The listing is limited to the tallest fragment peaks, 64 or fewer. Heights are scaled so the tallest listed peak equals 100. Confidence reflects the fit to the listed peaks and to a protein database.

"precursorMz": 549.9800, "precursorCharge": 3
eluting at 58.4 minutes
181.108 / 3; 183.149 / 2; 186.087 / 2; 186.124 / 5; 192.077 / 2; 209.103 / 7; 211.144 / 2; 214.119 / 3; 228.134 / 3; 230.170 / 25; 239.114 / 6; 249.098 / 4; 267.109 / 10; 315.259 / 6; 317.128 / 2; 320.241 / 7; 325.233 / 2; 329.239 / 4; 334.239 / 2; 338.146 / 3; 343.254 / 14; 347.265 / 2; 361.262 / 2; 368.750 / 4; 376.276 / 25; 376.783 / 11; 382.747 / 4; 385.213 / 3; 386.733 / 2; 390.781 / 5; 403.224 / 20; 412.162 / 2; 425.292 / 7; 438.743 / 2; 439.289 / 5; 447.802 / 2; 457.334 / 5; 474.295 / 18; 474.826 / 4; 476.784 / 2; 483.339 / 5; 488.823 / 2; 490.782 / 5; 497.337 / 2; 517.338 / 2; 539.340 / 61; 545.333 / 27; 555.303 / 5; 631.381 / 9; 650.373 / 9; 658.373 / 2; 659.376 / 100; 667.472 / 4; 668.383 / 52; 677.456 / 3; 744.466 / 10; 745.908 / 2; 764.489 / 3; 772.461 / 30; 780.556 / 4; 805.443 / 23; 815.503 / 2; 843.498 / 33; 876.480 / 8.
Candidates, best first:
  (tmt)-IMANIAHEYK(tmt) | high
Mods: a TMT 6/10/11-plex tag on the N-terminus and a TMT 6/10/11-plex tag on K10 | Precursor error: -2.3 ppm | Intensity explained: 82% | Backbone bonds with an ion: 9 of 9 | From protein: Proteasome subunit beta (Prosbeta5, Q9NHX7) | Residues whose order the peaks leave open: none
Interpreted peaks: y1 376.276, y2 539.340, y3 668.383, y4 805.443, y4++ 403.224, y5 876.480, y5++ 438.743, b1 343.254, b2 474.295, b3 545.333, b4 659.376, b5 772.461, b6 843.498, b7++ 490.782, b8++ 555.303, y3-H2O 650.373, a1 315.259, a3 517.338, a4 631.381, a5 744.466, a6 815.503, internal AH-CO 181.108, internal AN 186.087, internal AH 209.103, internal NI 228.134, internal HE-CO 239.114, internal HE-H2O 249.098, internal HE 267.109, internal MAN 317.128, internal AHE 338.146, tag ion 230.170

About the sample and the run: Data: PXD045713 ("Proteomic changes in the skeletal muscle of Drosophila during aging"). Material from Drosophila melanogaster was analysed. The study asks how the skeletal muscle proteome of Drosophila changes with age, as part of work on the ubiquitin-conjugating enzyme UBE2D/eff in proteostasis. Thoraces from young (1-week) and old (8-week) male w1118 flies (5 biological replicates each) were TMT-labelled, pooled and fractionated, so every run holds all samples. Protein cleavage by trypsin. Setup: Orbitrap Fusion, HCD.